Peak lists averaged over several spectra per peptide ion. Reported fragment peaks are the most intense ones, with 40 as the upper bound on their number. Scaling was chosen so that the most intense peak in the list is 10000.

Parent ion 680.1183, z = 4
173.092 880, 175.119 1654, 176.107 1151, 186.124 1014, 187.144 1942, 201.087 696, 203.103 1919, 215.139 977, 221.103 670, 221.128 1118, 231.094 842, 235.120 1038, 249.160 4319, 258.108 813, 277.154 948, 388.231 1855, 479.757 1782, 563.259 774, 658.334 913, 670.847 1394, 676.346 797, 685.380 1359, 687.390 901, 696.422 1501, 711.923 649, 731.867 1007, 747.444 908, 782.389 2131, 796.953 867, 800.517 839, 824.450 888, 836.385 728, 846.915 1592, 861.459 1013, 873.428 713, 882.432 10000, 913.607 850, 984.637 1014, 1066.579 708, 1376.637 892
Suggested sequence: TENVSEHSLQVAMVAHALAAIKNRK
Confidence: 90%
Modified residues: none; Intensity explained: 15%; Protein's organism: Escherichia coli; Order not fixed by the main ion series: T1-E2, N3-Q10, M13-H16, A19-K25
What each peak is: 800.517: y7, 913.607: y8, 984.637: y9, 711.923: y13++, 747.444: y14++, 796.953: y15++, 231.094: b2, 563.259: b10++, 203.103: a2

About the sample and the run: The sample was sourced from Escherichia coli. The spectra were recorded with HCD fragmentation.